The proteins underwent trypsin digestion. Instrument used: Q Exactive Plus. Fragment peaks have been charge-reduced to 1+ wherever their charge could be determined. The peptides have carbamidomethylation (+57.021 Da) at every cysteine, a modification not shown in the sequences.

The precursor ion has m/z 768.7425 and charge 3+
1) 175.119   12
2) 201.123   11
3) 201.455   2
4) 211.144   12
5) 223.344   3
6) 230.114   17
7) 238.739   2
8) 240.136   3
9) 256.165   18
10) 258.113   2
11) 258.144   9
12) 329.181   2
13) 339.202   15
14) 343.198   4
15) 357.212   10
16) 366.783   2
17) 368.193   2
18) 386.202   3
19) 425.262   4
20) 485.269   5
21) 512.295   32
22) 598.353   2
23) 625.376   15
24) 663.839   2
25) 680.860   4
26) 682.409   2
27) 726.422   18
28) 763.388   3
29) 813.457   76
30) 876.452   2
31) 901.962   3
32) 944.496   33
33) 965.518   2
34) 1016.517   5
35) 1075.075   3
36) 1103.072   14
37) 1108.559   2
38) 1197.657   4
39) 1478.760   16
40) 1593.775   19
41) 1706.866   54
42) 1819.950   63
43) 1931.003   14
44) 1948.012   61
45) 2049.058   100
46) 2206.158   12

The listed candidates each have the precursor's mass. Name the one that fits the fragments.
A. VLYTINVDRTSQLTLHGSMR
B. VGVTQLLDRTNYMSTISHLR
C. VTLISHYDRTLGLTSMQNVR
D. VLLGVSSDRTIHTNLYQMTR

Choice B, VGVTQLLDRTNYMSTISHLR. b and y ions matched: 2 for A, 20 for B, 3 for C and 2 for D.

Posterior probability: 99%
Peak assignments:
* 175.119 = y1+
* 201.123 = int(VT)
* 230.114 = int(TQ)
* 240.136 = int(GVT-H2O)
* 256.165 = b3+
* 258.144 = int(GVT)
* 329.181 = int(VTQ)
* 339.202 = b4-H2O+
* 343.198 = int(TQL)
* 357.212 = b4+
* 386.202 = int(GVTQ)
* 425.262 = y3+
* 485.269 = b5+
* 512.295 = y4+
* 598.353 = b6+
* 625.376 = y5+
* 680.860 = b12++
* 726.422 = y6+
* 813.457 = y7+
* 901.962 = y15-NH3++
* 944.496 = y8+
* 1016.517 = y17-NH3++
* 1103.072 = y19++
* 1197.657 = b11+
* 1478.760 = y12+
* 1593.775 = y13+
* 1706.866 = y14+
* 1819.950 = y15+
* 1931.003 = y16-NH3+
* 1948.012 = y16+
* 2049.058 = y17+